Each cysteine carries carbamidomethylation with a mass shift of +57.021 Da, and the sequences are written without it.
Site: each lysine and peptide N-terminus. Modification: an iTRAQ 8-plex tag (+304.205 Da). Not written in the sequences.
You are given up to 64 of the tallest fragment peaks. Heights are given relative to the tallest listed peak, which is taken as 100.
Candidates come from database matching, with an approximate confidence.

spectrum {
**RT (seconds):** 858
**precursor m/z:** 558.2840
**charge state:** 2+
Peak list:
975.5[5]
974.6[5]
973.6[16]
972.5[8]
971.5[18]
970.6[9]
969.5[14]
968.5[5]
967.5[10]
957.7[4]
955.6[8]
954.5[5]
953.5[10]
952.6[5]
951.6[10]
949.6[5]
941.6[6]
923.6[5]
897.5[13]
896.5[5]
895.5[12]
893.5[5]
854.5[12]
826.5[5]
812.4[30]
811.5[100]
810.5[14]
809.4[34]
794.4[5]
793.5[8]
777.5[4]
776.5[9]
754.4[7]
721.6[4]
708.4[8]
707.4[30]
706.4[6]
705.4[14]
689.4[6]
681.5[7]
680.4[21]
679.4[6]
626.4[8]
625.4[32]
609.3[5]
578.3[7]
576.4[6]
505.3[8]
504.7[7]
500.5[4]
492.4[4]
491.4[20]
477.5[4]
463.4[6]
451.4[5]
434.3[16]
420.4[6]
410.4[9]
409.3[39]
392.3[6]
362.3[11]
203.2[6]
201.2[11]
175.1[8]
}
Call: GESEFSR, probability 98%
Elemental formula: C40[13C]7H74N13[15N]O17; Source protein: DNA repair protein SWI5 homolog (Swi5, A0A8L2QIG3); Position in protein: 22-28
Fragment matches:
175.1 y1
409.3 y3
625.4 y5
754.4 y6
362.3 b1
491.4 b2
578.3 b3
707.4 b4
854.5 b5
941.6 b6
392.3 y3-NH3
689.4 b4-H2O
923.6 b6-H2O
463.4 a2
679.4 a4
826.5 a5
410.4 y3 13C
492.4 b2 13C
626.4 y5 13C
708.4 b4 13C

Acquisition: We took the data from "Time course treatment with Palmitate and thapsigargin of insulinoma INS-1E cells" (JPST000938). Origin (species): Rattus rattus. Conditions of this sample: material: INS-1E insulinoma cells; strain: INS-1E. Proteolysis: trypsin. Note that the data were acquired on LTQ Orbitrap Velos with CID fragmentation. Fragment masses are of low resolution, good to about 0.5 m/z.